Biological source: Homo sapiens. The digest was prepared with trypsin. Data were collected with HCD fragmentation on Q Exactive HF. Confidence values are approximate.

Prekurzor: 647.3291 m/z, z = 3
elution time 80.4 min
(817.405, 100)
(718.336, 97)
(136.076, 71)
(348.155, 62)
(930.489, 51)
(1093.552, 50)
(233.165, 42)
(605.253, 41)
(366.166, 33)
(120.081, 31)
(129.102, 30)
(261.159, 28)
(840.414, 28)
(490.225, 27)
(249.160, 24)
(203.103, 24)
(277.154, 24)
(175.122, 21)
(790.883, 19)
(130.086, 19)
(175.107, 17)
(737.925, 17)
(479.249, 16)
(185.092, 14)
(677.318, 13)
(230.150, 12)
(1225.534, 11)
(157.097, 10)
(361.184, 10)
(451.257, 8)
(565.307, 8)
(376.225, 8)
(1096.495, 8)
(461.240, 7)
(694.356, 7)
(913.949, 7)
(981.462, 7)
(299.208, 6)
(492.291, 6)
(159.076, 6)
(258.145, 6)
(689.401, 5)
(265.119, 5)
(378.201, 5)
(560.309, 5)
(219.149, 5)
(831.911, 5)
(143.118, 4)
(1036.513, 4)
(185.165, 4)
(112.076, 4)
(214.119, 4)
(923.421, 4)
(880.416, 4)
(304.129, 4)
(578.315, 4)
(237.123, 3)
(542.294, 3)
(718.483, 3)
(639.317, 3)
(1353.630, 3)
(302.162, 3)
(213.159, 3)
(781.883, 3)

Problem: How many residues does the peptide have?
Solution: Length: 16 residues.

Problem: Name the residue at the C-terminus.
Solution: Arginine, written R.

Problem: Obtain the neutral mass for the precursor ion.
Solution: 1938.965 Da, obtained as 3 × (m/z − 1.00728).

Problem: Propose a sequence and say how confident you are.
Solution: {"IFVGGIKEDTE[Carbamidomethyl]EYNLR": "85%", "another sequence or form": "15%"}

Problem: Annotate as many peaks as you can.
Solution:
- 120.081: imm(F)
- 136.076: imm(Y)
- 214.119: int. VGG
- 233.165: a(2)
- 261.159: b(2)
- 299.208: int. GIK
- 565.307: y(4)
- 677.318: y(10)^2+
- 694.356: y(5)
- 781.883: y(13)-H2O^2+
- 790.883: y(13)^2+
- 831.911: y(14)-NH3^2+
- 840.414: y(14)^2+
- 880.416: y(6)
- 913.949: y(15)^2+
- 981.462: y(7)
- 1096.495: y(8)
- 1225.534: y(9)
- 1353.630: y(10)

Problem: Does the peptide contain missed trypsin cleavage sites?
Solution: 1; cleavage was missed after K7.

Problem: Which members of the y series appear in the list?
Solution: y4, y5, y6, y7, y8, y9, y10, y13, y14 and y15.

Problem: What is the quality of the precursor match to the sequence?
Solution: Calculated m/z: 647.3302; error: -1.7 ppm.

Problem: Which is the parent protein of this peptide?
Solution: Heterogeneous nuclear ribonucleoprotein A3 (HNRNPA3, P51991), residues 128 to 143.